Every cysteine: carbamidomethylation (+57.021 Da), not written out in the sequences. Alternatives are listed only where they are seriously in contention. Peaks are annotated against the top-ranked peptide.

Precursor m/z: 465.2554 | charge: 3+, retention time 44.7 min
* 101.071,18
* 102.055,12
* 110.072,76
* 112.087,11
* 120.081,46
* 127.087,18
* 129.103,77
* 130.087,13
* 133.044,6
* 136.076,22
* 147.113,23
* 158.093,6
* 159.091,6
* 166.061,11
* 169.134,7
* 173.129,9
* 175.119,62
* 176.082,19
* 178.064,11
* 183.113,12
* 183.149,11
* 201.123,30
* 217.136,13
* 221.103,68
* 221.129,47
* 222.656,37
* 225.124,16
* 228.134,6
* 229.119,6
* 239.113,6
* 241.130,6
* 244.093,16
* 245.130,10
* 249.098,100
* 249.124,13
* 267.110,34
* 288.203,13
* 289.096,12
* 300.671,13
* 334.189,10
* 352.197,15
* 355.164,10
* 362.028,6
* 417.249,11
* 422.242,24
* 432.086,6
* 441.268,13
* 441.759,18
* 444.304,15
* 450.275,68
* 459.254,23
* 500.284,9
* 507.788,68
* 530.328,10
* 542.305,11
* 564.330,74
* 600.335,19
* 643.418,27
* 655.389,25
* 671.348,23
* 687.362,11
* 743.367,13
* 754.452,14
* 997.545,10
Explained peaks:
175.119 → y1 +R
288.203 → y2 +I
444.304 → y3 +R
222.656 → y3^2
450.275 → y7^2
507.788 → y8^2 +D
564.330 → y9^2 +I
422.242 → y10^3 +H
267.110 → b2 +EH
158.093 → y1-17
542.305 → y4-17
655.389 → y5-17
754.452 → y6-17
441.268 → y7-18^2
441.759 → y7-17^2
997.545 → y8-17
249.098 → b2-18
102.055 → a1
239.113 → a2
352.197 → a3
459.254 → prec-18^3
201.123 → ID-28 internal
228.134 → QV internal
229.119 → ID internal
244.093 → DQ internal
101.071 → imm. Q
110.072 → imm. H
112.087 → imm. R-17
Peptide: EHIDQVLDRIR
Certainty: very high
Could also be: -
Calculated monoisotopic mass: 1392.7474 Da
Precursor error: -2.1 ppm
Share of listed intensity explained: 56%
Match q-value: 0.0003
Source protein: Tubulin alpha chain (DPMN_058801, A0A9D4C2S2)
Protein positions: 113-123
Protein's organism: Dreissena polymorpha

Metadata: Source species: Dreissena polymorpha. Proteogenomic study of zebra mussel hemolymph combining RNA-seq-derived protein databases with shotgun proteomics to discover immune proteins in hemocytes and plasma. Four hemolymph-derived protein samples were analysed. Protein digestion was performed with trypsin. For these measurements the instrument was Q Exactive.